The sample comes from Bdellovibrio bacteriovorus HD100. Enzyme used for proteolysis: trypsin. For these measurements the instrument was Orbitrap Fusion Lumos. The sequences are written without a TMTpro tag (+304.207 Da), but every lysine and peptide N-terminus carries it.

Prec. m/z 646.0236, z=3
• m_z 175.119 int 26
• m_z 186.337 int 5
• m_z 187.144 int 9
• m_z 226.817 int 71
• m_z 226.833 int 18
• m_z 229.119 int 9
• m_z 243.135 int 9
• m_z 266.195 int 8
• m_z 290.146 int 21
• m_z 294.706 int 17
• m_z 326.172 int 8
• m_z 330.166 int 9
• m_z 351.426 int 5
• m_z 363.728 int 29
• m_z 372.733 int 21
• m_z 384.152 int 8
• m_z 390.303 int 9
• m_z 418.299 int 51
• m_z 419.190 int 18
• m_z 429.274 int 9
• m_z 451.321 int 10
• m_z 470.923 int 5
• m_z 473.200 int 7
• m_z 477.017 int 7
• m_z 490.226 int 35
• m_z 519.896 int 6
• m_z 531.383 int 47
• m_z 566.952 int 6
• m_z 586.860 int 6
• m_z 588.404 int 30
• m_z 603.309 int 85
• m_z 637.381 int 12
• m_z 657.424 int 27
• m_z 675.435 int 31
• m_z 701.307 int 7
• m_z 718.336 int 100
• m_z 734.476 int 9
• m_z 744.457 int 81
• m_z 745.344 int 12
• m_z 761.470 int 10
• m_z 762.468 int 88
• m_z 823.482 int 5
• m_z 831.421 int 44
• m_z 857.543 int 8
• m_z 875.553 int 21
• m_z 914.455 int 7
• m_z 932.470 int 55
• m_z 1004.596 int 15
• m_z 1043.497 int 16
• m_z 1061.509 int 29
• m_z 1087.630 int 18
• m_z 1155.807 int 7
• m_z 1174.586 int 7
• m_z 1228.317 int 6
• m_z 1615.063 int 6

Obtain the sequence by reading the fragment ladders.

For precursor m/z 646.0236 and charge 3+: neutral mass 1935.049 Da.

y-ion ladder, read starting at the C-terminus, from H2O plus a proton (19.018):
y1 175.119: +156.101 = R
y2 290.146: +115.027 = D
y3 419.190: +129.044 = E
y4 490.226: +71.036 = A
y5 603.309: +113.083 = L/I
y6 718.336: +115.027 = D
y7 831.421: +113.085 = L/I
y8 932.470: +101.049 = T
y9 1061.509: +129.039 = E
y10 1174.586: +113.077 = L/I
Subtract the last y ion from the whole peptide (MH+): 761.47 = a stretch of undetermined residues

From the N-terminus, the b series, with one proton (1.007) as its origin:
b1 418.299: +417.292 = L/I with the terminal +304.21
b2 531.383: +113.084 = L/I
b3 588.404: +57.021 = G
b4 675.435: +87.031 = S
b5 762.468: +87.033 = S
b6 875.553: +113.085 = L/I
b7 1004.596: +129.043 = E

The peptide assignment is LLGSSLETIDLAEDR, for which the calculated mass is 1935.049 Da. Telling L from I takes more than these masses.

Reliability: very high, 99%
Interpreted peaks: 175.119 y1; 290.146 y2; 419.190 y3; 490.226 y4; 603.309 y5; 718.336 y6; 831.421 y7; 932.470 y8; 1061.509 y9; 1174.586 y10; 418.299 b1; 531.383 b2; 588.404 b3; 675.435 b4; 762.468 b5; 875.553 b6; 1004.596 b7; 473.200 y4-NH3; 701.307 y6-NH3; 914.455 y8-H2O; 1043.497 y9-H2O; 657.424 b4-H2O; 744.457 b5-H2O; 857.543 b6-H2O; 1087.630 b8-H2O; 390.303 a1; 734.476 a5; 229.119 ID internal; 243.135 LE internal; 330.166 SLE internal